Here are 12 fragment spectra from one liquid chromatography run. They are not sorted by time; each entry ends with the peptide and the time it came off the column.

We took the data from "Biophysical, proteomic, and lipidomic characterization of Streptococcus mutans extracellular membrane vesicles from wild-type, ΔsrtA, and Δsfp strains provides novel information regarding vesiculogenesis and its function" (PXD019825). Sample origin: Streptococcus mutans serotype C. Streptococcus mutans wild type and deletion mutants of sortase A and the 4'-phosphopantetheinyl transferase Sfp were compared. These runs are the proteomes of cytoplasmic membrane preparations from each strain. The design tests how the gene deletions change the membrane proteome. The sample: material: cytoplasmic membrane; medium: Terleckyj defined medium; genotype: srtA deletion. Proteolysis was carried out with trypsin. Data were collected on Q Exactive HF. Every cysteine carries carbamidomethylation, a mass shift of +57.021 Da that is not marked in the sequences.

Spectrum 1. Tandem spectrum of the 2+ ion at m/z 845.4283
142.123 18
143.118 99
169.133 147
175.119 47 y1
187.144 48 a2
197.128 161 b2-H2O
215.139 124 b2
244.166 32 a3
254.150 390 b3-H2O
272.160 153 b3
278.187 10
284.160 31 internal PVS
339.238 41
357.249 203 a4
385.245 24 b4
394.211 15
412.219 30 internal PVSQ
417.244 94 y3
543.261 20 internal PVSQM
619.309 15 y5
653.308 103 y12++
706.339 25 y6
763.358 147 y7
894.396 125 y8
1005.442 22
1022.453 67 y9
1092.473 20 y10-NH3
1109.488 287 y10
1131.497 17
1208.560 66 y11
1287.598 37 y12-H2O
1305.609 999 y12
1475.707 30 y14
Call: LTGIPVSQMGSSDIER
Reliability: very strong, 99%
Runners-up: nothing close
Retention time: 63.7 min

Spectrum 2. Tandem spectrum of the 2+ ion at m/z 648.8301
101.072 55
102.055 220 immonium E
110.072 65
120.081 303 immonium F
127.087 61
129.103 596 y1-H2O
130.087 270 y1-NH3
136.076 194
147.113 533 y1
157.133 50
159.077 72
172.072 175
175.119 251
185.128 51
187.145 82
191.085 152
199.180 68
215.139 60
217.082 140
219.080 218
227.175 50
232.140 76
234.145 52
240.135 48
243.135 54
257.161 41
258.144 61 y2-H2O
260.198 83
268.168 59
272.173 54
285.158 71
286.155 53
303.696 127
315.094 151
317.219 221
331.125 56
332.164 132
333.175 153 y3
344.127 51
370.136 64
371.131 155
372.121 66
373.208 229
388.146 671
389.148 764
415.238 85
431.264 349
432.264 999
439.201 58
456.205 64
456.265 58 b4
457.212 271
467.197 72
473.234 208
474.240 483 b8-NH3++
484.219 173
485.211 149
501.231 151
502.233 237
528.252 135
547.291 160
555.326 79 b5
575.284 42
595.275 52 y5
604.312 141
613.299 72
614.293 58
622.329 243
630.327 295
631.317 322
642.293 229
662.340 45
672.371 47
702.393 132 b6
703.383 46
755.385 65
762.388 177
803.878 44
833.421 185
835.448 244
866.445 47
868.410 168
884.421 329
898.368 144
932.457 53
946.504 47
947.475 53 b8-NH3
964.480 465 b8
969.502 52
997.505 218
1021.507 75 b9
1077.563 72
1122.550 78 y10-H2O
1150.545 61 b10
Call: RAIDVFFDGEK
Reliability: very strong, 99%
Runners-up: nothing close
Retention time: 55.8 min

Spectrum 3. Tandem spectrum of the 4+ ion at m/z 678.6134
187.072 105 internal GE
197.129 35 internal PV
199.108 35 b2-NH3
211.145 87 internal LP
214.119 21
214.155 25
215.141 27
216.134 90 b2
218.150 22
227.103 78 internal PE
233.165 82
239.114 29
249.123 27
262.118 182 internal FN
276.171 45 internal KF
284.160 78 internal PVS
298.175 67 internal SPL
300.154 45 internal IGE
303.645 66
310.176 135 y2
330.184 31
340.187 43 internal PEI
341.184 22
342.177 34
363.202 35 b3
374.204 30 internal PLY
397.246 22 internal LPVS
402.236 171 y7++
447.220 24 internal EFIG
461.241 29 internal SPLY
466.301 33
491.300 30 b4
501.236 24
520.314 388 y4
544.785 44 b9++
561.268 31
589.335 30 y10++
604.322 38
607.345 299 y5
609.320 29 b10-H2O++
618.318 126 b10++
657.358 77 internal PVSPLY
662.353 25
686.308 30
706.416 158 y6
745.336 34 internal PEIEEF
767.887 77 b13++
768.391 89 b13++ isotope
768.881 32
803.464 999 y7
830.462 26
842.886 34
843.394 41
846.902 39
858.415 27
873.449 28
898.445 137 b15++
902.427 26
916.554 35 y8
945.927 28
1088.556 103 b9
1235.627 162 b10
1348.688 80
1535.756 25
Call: SKFKPEIEEFIGEFNLPVSPLYK
Reliability: very strong, 99%
Runners-up: nothing close
Retention time: 113.5 min

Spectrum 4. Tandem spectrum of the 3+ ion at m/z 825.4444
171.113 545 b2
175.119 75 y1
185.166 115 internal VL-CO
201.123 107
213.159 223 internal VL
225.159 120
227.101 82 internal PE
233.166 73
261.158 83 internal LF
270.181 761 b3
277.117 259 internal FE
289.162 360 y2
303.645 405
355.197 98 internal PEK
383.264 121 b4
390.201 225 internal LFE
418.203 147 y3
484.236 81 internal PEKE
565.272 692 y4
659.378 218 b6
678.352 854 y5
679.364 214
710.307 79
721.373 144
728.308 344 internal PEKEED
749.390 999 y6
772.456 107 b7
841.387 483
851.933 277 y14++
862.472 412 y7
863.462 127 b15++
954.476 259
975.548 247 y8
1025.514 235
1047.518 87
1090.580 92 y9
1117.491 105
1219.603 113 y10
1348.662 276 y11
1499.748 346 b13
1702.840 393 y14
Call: AVVLFEIPEKEEDLLALFENR
Reliability: very strong, 99%
Runners-up: nothing close
Retention time: 134.4 min

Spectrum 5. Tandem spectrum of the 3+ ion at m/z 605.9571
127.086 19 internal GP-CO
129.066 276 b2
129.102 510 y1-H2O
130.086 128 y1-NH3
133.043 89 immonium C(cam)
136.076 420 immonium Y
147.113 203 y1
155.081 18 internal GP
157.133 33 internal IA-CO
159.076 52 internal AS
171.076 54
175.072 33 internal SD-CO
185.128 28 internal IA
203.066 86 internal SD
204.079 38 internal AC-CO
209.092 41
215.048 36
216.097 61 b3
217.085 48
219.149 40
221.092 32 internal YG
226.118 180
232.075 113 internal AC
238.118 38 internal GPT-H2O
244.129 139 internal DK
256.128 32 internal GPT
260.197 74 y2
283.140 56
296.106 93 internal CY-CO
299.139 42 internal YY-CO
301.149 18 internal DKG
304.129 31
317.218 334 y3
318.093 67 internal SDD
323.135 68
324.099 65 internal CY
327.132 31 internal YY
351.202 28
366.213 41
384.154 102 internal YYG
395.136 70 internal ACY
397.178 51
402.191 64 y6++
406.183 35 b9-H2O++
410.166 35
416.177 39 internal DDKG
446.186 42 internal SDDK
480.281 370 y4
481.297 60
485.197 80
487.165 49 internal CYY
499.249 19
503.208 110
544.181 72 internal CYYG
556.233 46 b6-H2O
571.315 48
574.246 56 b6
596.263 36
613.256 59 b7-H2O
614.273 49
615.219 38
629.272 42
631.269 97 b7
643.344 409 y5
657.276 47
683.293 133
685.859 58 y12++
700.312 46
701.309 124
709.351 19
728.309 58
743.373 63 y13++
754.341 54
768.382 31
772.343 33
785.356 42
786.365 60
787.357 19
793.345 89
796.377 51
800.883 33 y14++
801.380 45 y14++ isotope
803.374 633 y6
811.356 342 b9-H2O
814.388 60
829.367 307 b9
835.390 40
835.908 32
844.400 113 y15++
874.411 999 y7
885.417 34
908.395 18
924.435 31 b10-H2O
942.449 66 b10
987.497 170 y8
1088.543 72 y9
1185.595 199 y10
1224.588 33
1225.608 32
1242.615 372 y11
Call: GASDDKGPTIACYYGLK
Reliability: very strong, 99%
Runners-up: nothing close
Retention time: 53.6 min

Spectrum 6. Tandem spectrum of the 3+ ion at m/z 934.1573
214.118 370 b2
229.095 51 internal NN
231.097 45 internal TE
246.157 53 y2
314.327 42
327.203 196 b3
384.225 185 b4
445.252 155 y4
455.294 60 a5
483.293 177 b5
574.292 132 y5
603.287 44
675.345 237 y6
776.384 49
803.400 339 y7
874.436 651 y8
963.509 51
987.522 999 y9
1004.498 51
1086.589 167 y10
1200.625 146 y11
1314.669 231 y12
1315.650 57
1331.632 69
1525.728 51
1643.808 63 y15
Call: NVLGVTFTDPITEVNNVIAQTEAQAR
Reliability: very strong, 99%
Runners-up: nothing close
Retention time: 142.5 min

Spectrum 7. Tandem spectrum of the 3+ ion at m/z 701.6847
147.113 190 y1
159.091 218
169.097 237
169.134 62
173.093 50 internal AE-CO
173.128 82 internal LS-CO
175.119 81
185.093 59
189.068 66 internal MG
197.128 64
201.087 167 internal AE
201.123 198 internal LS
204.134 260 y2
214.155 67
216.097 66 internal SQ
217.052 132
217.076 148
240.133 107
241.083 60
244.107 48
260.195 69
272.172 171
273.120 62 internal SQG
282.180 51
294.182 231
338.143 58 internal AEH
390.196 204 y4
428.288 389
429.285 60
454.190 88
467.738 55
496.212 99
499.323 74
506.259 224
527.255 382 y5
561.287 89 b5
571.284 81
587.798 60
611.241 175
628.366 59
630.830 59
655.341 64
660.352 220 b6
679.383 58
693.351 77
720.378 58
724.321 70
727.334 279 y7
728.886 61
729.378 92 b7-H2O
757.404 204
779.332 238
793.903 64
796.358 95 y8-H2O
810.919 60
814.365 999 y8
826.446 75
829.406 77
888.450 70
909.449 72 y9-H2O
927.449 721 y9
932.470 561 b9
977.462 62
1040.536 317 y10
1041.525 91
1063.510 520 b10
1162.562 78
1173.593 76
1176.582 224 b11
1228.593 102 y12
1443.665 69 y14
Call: KMMGLVSQGMILSAEHADGK
Reliability: very strong, 99%
Runners-up: nothing close
Likely co-fragmented peptide: EKKPAAHVFTAEFEAEEMEEAPAIK, 4+, precursor 701.35. Ions: y2 260.20, y4 428.29, y5 499.32, y6 628.37, y7 757.40, y8 888.45
Retention time: 64.7 min

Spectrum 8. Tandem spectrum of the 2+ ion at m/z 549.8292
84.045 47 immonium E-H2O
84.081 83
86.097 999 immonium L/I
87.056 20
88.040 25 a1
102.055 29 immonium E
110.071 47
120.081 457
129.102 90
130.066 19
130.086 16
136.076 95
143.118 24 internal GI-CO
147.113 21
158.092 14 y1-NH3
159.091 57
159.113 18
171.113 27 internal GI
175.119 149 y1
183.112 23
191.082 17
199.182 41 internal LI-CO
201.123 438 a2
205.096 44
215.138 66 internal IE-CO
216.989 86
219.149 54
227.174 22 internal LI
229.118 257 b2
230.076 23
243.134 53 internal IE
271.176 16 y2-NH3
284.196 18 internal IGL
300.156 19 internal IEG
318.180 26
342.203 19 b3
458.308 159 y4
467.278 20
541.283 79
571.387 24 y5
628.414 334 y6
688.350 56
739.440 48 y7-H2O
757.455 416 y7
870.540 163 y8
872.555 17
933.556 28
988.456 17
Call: DLIEGIGLLR
Reliability: very strong, 99%
Runners-up: nothing close
Retention time: 100.3 min

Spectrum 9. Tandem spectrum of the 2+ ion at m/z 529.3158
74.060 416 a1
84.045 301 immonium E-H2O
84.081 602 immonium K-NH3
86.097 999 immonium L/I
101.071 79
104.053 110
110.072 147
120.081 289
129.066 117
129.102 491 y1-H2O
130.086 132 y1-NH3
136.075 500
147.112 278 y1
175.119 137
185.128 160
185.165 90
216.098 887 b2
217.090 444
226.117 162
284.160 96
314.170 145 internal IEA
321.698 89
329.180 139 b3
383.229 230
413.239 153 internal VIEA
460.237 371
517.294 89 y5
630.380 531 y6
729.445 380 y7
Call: TNLVIEAVAK
Reliability: very strong, 99%
Runners-up: nothing close
Retention time: 52.1 min

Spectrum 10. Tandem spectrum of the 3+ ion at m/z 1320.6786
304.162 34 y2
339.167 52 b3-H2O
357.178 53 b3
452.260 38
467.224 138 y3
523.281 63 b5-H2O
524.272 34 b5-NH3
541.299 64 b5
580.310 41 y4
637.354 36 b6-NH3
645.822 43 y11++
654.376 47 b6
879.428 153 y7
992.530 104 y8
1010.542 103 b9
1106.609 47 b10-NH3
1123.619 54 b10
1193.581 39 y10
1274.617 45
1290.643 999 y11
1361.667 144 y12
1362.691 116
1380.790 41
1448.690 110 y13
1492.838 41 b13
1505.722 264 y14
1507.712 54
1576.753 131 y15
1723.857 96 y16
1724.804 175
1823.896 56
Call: EQVLALENILQQLSQDDTVVFAGSAPSNLGNQIYER
Reliability: strong, 90%
Runners-up: nothing close
Retention time: 156.6 min

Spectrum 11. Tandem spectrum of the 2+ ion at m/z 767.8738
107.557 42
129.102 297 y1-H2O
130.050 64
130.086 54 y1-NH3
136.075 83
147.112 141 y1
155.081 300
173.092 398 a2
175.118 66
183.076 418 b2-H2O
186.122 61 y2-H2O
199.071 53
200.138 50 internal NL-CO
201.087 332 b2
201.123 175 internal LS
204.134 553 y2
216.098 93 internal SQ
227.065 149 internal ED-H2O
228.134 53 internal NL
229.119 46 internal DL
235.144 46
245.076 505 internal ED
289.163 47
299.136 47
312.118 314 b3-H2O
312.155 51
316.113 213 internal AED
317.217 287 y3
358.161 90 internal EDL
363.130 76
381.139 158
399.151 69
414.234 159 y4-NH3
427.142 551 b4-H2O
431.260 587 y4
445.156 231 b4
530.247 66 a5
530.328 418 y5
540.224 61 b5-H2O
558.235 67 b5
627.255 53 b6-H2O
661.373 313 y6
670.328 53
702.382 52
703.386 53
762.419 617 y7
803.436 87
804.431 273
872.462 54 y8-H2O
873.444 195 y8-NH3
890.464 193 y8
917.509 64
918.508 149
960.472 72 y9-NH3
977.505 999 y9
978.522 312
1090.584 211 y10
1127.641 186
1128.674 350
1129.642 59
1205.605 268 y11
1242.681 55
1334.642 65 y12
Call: EAEDLSQTMVNLGK
Reliability: very strong, 99%
Runners-up: nothing close
Retention time: 67.9 min

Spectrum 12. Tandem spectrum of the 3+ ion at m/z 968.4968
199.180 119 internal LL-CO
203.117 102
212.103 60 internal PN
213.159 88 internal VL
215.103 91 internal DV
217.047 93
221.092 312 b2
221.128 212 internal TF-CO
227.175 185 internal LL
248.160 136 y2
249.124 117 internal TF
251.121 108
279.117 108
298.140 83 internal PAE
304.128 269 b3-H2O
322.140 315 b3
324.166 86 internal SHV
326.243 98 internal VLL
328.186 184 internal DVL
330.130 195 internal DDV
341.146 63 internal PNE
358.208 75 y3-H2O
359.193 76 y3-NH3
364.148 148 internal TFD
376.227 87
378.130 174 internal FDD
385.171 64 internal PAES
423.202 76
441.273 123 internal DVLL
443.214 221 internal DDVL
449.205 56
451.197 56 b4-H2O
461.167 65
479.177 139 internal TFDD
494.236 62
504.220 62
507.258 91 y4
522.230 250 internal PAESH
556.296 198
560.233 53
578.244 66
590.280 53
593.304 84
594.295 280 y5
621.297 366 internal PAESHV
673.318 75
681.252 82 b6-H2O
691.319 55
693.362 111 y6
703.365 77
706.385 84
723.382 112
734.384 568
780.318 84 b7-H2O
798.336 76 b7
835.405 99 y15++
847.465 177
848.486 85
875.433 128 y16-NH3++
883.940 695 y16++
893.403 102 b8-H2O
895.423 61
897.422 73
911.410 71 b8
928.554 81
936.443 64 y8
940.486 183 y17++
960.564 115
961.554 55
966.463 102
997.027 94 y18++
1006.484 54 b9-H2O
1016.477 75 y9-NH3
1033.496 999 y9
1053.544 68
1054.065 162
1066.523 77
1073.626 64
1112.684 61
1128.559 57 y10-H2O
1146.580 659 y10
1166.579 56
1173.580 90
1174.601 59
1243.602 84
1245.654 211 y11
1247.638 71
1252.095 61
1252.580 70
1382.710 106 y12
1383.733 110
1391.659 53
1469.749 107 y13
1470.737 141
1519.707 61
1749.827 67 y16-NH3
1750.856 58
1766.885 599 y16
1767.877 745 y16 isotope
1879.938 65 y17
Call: GYTFDDVLLIPAESHVLPNEVSMQTK
Reliability: strong, 90%
Runners-up: nothing close
Retention time: 113.1 min